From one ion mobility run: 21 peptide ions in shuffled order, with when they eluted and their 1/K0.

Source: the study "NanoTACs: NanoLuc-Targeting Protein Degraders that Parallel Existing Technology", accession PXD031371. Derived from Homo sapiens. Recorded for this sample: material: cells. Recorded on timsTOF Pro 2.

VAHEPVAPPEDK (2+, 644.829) RT 35.3 min; 1/K0 = 0.929
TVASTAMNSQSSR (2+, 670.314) RT 33.7 min; 1/K0 = 0.912
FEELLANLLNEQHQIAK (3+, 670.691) RT 97.6 min; 1/K0 = 0.885
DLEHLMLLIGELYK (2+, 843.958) RT 117.1 min; 1/K0 = 1.066
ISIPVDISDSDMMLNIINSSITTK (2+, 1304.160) RT 114.2 min; 1/K0 = 1.333
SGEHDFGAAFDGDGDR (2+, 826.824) RT 53.9 min; 1/K0 = 0.979
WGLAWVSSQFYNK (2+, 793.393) RT 101.0 min; 1/K0 = 1.018
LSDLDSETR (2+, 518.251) RT 38.5 min; 1/K0 = 0.849
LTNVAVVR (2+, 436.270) RT 42.5 min; 1/K0 = 0.765
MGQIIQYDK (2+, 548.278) RT 52.3 min; 1/K0 = 0.862
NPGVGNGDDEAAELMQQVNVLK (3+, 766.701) RT 98.4 min; 1/K0 = 0.991
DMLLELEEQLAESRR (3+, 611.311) RT 101.8 min; 1/K0 = 0.876
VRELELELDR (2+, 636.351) RT 60.8 min; 1/K0 = 0.940
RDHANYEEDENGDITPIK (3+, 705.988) RT 47.1 min; 1/K0 = 0.852
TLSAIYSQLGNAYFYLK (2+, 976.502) RT 106.5 min; 1/K0 = 1.146
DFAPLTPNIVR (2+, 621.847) RT 85.6 min; 1/K0 = 0.885
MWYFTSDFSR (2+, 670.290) RT 92.9 min; 1/K0 = 0.936
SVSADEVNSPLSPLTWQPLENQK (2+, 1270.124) RT 99.9 min; 1/K0 = 1.276
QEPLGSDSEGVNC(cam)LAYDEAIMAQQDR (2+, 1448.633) RT 94.1 min; 1/K0 = 1.335
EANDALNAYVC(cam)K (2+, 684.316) RT 57.7 min; 1/K0 = 0.926
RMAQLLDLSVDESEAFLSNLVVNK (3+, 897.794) RT 115.4 min; 1/K0 = 1.071